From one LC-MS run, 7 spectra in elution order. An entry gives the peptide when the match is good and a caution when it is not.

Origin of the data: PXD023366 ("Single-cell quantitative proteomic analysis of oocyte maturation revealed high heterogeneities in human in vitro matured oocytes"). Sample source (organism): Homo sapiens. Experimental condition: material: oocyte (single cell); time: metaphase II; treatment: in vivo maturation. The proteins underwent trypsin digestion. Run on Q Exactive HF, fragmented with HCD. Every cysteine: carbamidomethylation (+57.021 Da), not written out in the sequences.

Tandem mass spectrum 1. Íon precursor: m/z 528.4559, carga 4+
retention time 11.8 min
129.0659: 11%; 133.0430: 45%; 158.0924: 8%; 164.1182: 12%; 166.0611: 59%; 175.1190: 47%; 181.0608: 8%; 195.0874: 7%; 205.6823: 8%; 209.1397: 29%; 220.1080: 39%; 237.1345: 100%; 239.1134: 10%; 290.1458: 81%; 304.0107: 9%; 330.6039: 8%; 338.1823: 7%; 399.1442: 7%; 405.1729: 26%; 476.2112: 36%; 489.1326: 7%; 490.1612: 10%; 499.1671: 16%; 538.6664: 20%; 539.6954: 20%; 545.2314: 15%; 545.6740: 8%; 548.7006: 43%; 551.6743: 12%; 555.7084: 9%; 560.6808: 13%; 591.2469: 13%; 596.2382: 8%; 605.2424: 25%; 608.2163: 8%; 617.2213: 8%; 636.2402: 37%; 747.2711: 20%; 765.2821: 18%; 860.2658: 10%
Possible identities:
  VHTECCHGDLLECADDR + an aluminium ion in place of three protons (+23.958 Da) (site open) - good
Species: Homo sapiens
Marked peaks: C(cam) immonium (133.0430), y1-NH3 (158.0924), y1 (175.1190), int HG (195.0874), a2 (209.1397), b2 (237.1345), int HT (239.1134), y2 (290.1458), b3 (338.1823), y3 (405.1729), y4 (476.2112), b9-H2O^2 (539.6954), b9^2 (548.7006), b10-H2O^2 (596.2382), b10^2 (605.2424), y5 (636.2402)

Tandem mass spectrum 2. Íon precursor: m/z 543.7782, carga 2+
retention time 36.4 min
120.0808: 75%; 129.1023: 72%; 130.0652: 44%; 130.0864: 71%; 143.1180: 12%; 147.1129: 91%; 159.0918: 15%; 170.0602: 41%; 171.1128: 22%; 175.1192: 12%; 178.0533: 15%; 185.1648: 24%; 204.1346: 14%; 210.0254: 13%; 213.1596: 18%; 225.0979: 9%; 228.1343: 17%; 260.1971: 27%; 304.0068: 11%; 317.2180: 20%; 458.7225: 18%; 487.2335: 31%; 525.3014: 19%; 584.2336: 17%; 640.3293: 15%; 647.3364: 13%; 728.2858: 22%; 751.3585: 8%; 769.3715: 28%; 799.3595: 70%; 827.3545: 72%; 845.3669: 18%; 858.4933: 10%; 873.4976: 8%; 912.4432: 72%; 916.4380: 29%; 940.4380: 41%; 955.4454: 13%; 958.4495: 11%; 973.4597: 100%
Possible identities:
  LGFEDGSVLK, carrying a sodium ion in place of a proton (+21.982 Da) at an undetermined site - good
Species: Homo sapiens
Marked peaks: F immonium (120.0808), y1-H2O (129.1023), y1-NH3 (130.0864), a2 (143.1180), y1 (147.1129), b2 (171.1128), int VL-CO (185.1648), int VL (213.1596), y2 (260.1971), y8^2 (458.7225), y9^2 (487.2335), b5 (584.2336), b7 (728.2858), y7-H2O (751.3585), y7 (769.3715), a8 (799.3595), b8 (827.3545), a9 (912.4432), y8 (916.4380), b9 (940.4380), y9-H2O (955.4454), y9 (973.4597)

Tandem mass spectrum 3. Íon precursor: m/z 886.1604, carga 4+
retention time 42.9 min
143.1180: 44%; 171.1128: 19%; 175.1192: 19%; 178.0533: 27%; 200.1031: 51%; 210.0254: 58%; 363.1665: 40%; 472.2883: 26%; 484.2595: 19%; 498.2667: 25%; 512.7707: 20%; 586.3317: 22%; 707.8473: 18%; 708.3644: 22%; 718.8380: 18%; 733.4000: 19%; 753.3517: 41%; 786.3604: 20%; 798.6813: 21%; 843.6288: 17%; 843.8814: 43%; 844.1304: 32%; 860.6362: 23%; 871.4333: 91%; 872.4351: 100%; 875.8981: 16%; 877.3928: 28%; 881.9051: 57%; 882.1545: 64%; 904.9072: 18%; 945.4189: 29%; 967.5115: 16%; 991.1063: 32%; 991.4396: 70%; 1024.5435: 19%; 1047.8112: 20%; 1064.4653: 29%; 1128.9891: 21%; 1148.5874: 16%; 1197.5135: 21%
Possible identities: none found

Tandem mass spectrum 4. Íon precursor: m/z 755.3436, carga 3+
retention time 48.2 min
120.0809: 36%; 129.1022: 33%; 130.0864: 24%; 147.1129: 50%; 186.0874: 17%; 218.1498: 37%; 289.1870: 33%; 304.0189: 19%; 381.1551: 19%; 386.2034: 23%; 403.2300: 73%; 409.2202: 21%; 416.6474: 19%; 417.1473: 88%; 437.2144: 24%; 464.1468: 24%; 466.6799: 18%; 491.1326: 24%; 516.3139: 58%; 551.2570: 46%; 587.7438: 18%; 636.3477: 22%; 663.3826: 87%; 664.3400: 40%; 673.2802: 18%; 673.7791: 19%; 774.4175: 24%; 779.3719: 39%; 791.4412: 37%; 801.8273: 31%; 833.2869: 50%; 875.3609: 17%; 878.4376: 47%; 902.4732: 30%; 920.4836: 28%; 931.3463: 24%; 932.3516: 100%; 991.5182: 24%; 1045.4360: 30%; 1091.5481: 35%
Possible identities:
  LGEHNIDVLEGNEQFINAAK, carrying an iron(III) ion in place of three protons (+52.911 Da) at an undetermined site - good
Species: Sus scrofa
Marked peaks: F immonium (120.0809), y1-H2O (129.1022), y1-NH3 (130.0864), y1 (147.1129), int NA (186.0874), y2 (218.1498), y3 (289.1870), y4-NH3 (386.2034), y4 (403.2300), a4 (409.2202), b7^2 (416.6474), b4 (437.2144), y5 (516.3139), b5 (551.2570), a6 (636.3477), y6 (663.3826), b6 (664.3400), y7-NH3 (774.4175), y7 (791.4412), y8-H2O (902.4732), y8 (920.4836), b8 (931.3463), y10 (1091.5481)

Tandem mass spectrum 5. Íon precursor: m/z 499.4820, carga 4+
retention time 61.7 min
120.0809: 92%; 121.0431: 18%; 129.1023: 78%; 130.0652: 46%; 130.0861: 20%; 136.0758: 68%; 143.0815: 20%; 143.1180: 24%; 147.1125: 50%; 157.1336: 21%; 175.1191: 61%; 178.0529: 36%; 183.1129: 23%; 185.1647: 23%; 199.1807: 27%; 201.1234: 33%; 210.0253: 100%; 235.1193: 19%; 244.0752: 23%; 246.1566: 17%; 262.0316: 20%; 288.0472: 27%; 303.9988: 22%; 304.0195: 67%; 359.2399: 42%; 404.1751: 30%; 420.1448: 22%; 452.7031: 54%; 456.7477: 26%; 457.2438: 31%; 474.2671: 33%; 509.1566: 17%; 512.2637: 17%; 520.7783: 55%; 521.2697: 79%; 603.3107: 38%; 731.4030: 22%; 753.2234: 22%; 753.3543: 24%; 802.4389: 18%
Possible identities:
  LNDLEDALQQAKEDLAR with an iron(III) ion in place of three protons (+52.911 Da) (unlocalised) - good
Species: Homo sapiens
Marked peaks: y1 (175.1191), y2 (246.1566), y3 (359.2399), y8-H2O^2 (456.7477), y4-NH3 (457.2438), y4 (474.2671), b4 (509.1566), y9-H2O^2 (520.7783), y9-NH3^2 (521.2697), y5 (603.3107), y6 (731.4030), b6 (753.2234), y7 (802.4389)

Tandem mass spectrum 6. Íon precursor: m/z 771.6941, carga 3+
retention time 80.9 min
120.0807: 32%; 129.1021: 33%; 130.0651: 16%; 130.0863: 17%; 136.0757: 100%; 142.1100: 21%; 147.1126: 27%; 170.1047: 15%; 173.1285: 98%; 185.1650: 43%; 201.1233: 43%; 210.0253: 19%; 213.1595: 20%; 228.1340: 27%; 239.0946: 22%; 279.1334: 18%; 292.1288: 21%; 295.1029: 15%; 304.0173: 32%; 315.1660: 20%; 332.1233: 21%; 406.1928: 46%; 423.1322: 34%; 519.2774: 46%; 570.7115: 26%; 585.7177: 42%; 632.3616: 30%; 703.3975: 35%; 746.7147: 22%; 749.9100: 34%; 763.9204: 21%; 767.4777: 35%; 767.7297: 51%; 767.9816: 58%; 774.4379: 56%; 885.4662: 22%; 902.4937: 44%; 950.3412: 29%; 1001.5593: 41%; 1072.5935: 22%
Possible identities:
  SINPDEAVAYGAAVQAAILSGDK with an iron(III) ion in place of three protons (+52.911 Da); the site is not settled - good
Species: Homo sapiens
Marked peaks: y1-H2O (129.1021), y1-NH3 (130.0863), Y immonium (136.0757), y1 (147.1126), a2 (173.1285), b2 (201.1233), int IN (228.1340), int AYG (292.1288), b3 (315.1660), y4 (406.1928), y5 (519.2774), y6 (632.3616), y7 (703.3975), y8 (774.4379), y9-NH3 (885.4662), y9 (902.4937), b9 (950.3412), y10 (1001.5593), y11 (1072.5935)

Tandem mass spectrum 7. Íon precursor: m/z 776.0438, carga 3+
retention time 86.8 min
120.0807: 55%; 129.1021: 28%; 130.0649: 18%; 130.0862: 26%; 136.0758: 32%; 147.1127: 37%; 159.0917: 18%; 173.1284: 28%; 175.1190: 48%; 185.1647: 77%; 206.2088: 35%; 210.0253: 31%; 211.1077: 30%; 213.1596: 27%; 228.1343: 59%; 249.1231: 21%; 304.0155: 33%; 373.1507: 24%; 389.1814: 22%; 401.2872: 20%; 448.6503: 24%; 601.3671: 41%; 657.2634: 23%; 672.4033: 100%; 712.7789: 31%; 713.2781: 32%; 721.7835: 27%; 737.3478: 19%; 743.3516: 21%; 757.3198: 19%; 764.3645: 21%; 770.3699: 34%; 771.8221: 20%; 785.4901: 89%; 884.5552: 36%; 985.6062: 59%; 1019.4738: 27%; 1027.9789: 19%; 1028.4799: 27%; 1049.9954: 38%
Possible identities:
  VQDDEVGDGTTSVTVLAAELLR with a calcium ion in place of two protons (+37.947 Da); the site is not settled - tentative
Marked peaks: y1 (175.1190), int VL-CO (185.1647), b2-NH3 (211.1077), int VL (213.1596), b2 (228.1343), y3 (401.2872), y5 (601.3671), y6 (672.4033), p-NH3^3 (770.3699), y7 (785.4901), y8 (884.5552), y9 (985.6062), y20^2 (1049.9954)